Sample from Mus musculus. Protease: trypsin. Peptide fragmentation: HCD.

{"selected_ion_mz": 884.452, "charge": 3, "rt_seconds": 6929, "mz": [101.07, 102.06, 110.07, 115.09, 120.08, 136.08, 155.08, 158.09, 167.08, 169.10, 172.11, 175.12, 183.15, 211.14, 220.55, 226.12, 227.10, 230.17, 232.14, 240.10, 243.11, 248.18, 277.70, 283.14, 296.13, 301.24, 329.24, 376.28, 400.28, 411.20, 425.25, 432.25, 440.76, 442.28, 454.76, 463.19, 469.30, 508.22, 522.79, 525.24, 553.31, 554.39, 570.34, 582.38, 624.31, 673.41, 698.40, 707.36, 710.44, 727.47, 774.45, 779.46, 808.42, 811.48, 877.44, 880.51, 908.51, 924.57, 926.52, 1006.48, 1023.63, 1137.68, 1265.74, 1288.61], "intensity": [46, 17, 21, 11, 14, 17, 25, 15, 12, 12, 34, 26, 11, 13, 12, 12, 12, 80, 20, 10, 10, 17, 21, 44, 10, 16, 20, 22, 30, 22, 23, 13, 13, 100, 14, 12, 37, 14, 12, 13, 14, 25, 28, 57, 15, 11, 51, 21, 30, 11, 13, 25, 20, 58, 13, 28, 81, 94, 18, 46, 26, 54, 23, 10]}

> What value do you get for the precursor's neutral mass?
2650.334 Da, from (m/z − 1.00728) × 3.

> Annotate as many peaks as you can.
175.12: y1, 232.14: y2, 442.28: y4, 570.34: y5, 698.40: y6, 811.48: y7, 924.57: y8, 1023.63: y9, 1137.68: y10, 1265.74: y11, 329.24: b1, 400.28: b2, 808.42: b5, 158.09: y1-NH3, 425.25: y4-NH3, 553.31: y5-NH3, 469.30: b3-H3PO4, 582.38: b4-H3PO4, 710.44: b5-H3PO4, 877.44: b6-H3PO4, 1006.48: b7-H3PO4, 1288.61: b10-H3PO4, 301.24: a1, 155.08: int PG, 183.15: int PL-CO, 211.14: int PL, 226.12: int QP, 227.10: int EP, 243.11: int QN, 283.14: int PGQ, 411.20: int PGQQ, 525.24: int PGQQN, 624.31: int PGQQNV, 101.07: immonium Q, 102.06: immonium E, 230.17: tag ion

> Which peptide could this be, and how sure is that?
(+229.16)-VAS(+79.97)IQS(+79.97)EPGQQNVLLQQPLGR
ID confidence: 0.99

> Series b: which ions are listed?
b1, b2 and b5.

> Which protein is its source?
Protein unc-80 homolog (Unc80, Q8BLN6), residues 3108 to 3128.